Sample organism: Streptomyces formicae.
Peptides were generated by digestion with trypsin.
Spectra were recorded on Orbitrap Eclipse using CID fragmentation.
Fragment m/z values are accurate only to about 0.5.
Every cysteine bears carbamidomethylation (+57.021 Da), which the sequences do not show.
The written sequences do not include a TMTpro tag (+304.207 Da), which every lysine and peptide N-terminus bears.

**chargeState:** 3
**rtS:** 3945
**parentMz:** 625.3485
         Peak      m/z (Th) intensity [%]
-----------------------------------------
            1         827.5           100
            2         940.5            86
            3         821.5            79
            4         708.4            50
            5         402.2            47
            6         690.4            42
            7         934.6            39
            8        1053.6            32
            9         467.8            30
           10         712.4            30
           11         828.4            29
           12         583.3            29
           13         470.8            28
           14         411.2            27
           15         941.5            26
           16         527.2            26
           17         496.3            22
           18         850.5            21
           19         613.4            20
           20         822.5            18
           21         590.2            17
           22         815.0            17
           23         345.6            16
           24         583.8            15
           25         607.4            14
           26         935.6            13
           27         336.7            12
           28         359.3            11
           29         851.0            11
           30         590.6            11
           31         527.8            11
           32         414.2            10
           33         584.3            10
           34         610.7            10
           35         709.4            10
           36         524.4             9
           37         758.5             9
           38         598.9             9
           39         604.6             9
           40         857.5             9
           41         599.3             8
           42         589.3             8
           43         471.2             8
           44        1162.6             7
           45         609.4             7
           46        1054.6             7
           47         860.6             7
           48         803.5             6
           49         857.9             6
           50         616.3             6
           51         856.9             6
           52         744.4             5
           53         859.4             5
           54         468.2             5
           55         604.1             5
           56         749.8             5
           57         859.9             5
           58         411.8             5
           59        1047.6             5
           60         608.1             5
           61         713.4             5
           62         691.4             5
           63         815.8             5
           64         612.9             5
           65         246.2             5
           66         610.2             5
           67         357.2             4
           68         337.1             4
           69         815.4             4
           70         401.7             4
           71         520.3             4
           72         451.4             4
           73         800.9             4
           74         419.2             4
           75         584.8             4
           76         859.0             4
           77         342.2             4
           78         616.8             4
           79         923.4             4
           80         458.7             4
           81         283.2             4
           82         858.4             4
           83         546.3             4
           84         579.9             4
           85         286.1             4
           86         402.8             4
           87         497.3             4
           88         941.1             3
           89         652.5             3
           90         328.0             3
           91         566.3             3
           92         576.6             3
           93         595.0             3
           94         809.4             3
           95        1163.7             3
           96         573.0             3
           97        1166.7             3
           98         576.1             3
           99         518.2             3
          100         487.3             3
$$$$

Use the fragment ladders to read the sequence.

The uncharged mass of the precursor at m/z 625.3485 (3+) is 1873.024 Da.

Series: y; read from: C-terminus; start: water plus a proton (19.018):
y2 246.2: +227.2 = a gap that fits A + R, or L/I + N, or Q + V (order open)
y3 359.3: +113.1 = L/I
y4 496.3: +137.0 = H
y5 583.3: +87.0 = S
y6 712.4: +129.1 = E
y7 827.5: +115.1 = D
y8 940.5: +113.0 = L/I
y9 1053.6: +113.1 = L/I
y10 1166.7: +113.1 = L/I
Interval from the last y ion to the full peptide (MH+): 707.3 = a gap of unknown composition

b-ion series, N-terminus onward, starting at 1.007 (a proton):
b2 520.3: +519.3 = a gap that fits N + T, or Q + S, after taking off the terminal +304.21 (order open)
b3 607.4: +87.1 = S
b4 708.4: +101.0 = T
b5 821.5: +113.1 = L/I
b6 934.6: +113.1 = L/I
b7 1047.6: +113.0 = L/I
b8 1162.6: +115.0 = D

Partial sequence: <gap 519.3>STLLLDESHL<gap 227.2>. L = Leu or Ile.

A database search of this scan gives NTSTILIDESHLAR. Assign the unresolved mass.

519.3 = (+304.21)-NT (calculated 519.298)
227.2 = AR (calculated 227.138)
The peptide's calculated mass is 1873.023 Da.

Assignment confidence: confident, 99%
Fragment assignments: 827.5 [y7], 940.5 [y8], 821.5 [b5], 708.4 [b4], 690.4 [b10++ or b4-H2O], 934.6 [b6], 1053.6 [y9], 467.8 [b6++], 712.4 [y6], 828.4 [y7 M+1], 583.3 [y5], 470.8 [y8++], 527.2 [y9++], 496.3 [y4], 850.5 [b13++], 822.5 [b5 M+1], 815.0 [b12++], 583.8 [y10++], 607.4 [b3], 935.6 [b6 M+1], 359.3 [y3], 414.2 [y7++], 709.4 [b4 M+1], 524.4 [b7++], 758.5 [b11++], 589.3 [b3-H2O], 1162.6 [b8], 1054.6 [y9 M+1], 803.5 [b5-H2O], 1047.6 [b7], 713.4 [y6 M+1], 246.2 [y2], 520.3 [b2], 497.3 [y4 M+1], 1163.7 [b8 M+1], 1166.7 [y10]